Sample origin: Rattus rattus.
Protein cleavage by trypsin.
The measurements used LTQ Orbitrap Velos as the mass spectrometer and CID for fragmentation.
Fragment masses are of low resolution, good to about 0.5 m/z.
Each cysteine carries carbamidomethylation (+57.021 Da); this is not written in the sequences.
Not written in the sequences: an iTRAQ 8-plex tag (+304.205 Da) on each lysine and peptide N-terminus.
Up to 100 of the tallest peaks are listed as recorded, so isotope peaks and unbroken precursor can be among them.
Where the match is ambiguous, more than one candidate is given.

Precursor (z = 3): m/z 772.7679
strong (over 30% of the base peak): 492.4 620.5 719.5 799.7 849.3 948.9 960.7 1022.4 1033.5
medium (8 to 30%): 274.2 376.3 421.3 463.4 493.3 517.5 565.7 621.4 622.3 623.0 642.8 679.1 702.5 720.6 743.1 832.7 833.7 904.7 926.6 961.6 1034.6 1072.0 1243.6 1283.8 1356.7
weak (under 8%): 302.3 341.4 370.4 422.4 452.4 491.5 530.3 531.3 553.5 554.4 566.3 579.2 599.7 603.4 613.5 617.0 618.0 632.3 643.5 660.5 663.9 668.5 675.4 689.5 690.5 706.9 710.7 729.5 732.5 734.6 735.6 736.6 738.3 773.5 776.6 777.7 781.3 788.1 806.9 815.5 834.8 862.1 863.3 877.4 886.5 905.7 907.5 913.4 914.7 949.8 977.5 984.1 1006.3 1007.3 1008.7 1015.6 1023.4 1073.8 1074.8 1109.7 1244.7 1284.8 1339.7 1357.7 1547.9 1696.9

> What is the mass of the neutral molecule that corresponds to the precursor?
Applying (m/z − 1.00728) × 3 yields 2315.282 Da.

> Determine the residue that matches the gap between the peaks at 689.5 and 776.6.
The two peaks differ by 87.1; this matches serine (S), residue mass 87.0.

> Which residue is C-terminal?
R, arginine.

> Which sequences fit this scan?
  ASPESQEPLIQLVQAFVR (99%)

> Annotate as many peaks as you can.
948.9,b15(2+)
799.7,b12(2+)
1033.5,b7
719.5,y6
1022.4,b16(2+)
620.5,y5
492.4,y4
960.7,y8
849.3,b13(2+)
679.1,b10(2+)
832.7,y7
1072.0,b17(2+)
720.6,y6 M+1
421.3,y3
1034.6,b7 M+1
1356.7,b10
642.8,y11(2+)
743.1,b11(2+)
961.6,y8 M+1
904.7,b6
621.4,y5 M+1
622.3,b9(2+)
274.2,y2
1243.6,b9
376.3,b1
833.7,y7 M+1
517.5,b7(2+)
493.3,y4 M+1
1283.8,y11
463.4,b2
702.5,y6-NH3
689.5,b4
776.6,b5
1284.8,y11 M+1
1244.7,b9 M+1
1073.8,y9
815.5,y7-NH3
422.4,y3 M+1
603.4,y5-NH3
1357.7,b10 M+1
1696.9,b13
1015.6,b7-H2O
1074.8,y9 M+1
905.7,b6 M+1
886.5,b6-H2O
690.5,b4 M+1
777.7,b5 M+1

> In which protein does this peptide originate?
Nucleoporin NUP188 (Nup188, F1LRC6, Rattus norvegicus), residues 1733 to 1750.